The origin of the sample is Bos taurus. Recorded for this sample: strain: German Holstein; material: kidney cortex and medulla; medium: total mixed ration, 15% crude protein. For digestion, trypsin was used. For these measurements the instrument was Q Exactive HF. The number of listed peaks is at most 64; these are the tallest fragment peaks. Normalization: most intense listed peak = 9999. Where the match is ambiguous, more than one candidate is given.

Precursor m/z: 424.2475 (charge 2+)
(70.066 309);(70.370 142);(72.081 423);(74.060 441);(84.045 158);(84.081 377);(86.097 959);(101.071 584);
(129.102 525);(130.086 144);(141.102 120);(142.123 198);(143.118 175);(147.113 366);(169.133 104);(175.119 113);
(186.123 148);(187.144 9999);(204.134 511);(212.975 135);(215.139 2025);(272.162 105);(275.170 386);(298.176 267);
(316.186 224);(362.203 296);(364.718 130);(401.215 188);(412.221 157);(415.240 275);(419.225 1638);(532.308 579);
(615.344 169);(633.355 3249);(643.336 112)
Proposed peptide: TITIGSAGK [tentative, 50%]; TLTIGSAGK [tentative, 50%]
Leucine and isoleucine cannot be told apart here.
What each peak is under the best match: a1 at 74.060, imm K-17 at 84.081, imm L/I at 86.097, y1-18 at 129.102, y1-17 at 130.086, y1 at 147.113, y2-18 at 186.123, a2 at 187.144, y2 at 204.134, b2 at 215.139, TIG internal at 272.162, y3 at 275.170, b3-18 at 298.176, b3 at 316.186, y4 at 362.203, y8-18^2+ at 364.718, y5-18 at 401.215, precursor-18^2+ at 415.240, y5 at 419.225, y6 at 532.308, y7-18 at 615.344, y7 at 633.355